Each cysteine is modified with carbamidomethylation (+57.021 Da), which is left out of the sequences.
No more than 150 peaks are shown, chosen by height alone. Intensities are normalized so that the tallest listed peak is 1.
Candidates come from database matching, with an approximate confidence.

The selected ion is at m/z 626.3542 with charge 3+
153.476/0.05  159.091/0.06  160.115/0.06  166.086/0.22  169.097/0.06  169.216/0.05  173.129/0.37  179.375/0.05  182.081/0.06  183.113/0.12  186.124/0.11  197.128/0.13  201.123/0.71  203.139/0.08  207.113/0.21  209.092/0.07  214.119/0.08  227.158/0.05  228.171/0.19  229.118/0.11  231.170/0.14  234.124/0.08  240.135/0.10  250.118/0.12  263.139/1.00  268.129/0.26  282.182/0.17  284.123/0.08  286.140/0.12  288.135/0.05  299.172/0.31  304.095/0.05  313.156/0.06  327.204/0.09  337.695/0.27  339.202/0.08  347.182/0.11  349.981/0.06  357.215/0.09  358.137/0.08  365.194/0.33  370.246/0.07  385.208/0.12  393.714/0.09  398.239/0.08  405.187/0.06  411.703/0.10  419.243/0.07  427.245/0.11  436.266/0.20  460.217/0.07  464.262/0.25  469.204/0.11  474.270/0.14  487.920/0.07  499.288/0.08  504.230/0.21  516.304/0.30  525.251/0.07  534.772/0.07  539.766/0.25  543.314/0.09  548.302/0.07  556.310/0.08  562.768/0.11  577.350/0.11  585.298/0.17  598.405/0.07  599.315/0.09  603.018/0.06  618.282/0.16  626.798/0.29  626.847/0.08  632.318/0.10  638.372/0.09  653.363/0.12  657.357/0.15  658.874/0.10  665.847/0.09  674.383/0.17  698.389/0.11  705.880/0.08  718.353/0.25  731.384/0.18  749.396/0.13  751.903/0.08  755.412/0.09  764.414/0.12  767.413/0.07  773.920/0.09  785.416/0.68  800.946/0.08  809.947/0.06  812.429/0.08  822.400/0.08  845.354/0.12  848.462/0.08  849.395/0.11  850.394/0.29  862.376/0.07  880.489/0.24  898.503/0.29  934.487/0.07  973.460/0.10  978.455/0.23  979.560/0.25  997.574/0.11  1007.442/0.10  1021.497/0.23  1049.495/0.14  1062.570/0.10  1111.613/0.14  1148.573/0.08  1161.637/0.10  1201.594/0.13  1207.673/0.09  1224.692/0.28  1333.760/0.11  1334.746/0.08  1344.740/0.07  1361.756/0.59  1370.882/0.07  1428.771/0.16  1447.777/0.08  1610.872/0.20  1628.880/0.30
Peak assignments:
201.123,b2
785.416,b7
1361.756,b12
173.129,a2
365.194,internal-NLH
516.304,y5
1628.880,b15-H2O
898.503,b8
1224.692,b11
268.129,internal-PST-H2O
464.262,internal-VNLH
979.560,y9
880.489,y8
282.182,b3-H2O
657.357,b6
231.170,y2
1111.613,b10
286.140,internal-PST
653.363,y6
385.208,internal-PSTV
183.113,b2-H2O
764.414,b14-H2O^2
997.574,b9
1333.760,a12
658.874,y12-H2O^2
543.314,b5
327.204,internal-LVN
1207.673,b11-NH3
1334.746,y12
499.288,b9^2
556.310,b10^2
358.137,internal-DNQ
1344.740,b12-NH3
767.413,b7-H2O
Best hit: VTVKDNQLVNLHPSTVL
Confidence: 99%
Lower-ranked matches: nothing close
Mods: none
Theoretical neutral mass: 1876.0418 Da
Cleavages seen: 10 of 16
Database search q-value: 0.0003
Protein match: Pre-mRNA-splicing factor ATP-dependent RNA helicase ddx-15 (ddx-15, Q20875)
Neutral mass: 1876.041 Da

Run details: organism=Caenorhabditis elegans. Experimental condition: strain: syp-4::ha(ie29); gfp::cosa-1(meIs8); genotype: HA-tagged SYP-4, GFP-tagged COSA-1; material: meiotic nuclei from germline; time: young adult (48 hours after L1); medium: peptone-enriched nematode growth medium with E. coli OP50; treatment: bait: anti-HA antibody (SYP-4::HA); extract: anti-HA immunoprecipitation, in-gel digestion. Digested with chymotrypsin.